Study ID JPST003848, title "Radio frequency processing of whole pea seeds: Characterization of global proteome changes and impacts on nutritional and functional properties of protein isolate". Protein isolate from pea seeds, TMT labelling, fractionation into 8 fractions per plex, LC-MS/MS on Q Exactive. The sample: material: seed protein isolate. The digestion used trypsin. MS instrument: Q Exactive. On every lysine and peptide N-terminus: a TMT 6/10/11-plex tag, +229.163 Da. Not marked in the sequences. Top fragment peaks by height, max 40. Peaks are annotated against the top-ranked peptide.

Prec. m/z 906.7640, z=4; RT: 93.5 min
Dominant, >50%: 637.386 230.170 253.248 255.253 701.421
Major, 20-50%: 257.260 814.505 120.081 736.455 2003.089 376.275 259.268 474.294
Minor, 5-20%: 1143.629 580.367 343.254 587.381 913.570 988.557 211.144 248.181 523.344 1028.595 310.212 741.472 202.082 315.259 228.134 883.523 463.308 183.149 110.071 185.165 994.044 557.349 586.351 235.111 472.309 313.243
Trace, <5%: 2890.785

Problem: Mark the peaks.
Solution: 376.28 -> y1 | 523.34 -> y2 | 580.37 -> y3 | 637.39 -> y4 | 736.46 -> y5 | 883.52 -> y6 | 343.25 -> b1 | 474.29 -> b2 | 587.38 -> b3 | 701.42 -> b4 | 814.51 -> b5 | 913.57 -> b6 | 1028.60 -> b7 | 1143.63 -> b8 | 994.04 -> b13-NH3++ | 315.26 -> a1 | 183.15 -> internal PL-CO | 202.08 -> internal NS | 211.14 -> internal PL | 228.13 -> internal LN | 310.21 -> internal PLV | 472.31 -> internal NK | 586.35 -> internal NNK | 120.08 -> imm. F | 230.17 -> whole tag

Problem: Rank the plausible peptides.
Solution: LMLNLVDDFQNNKPLVLNSNFVGGFK (secure, 99%)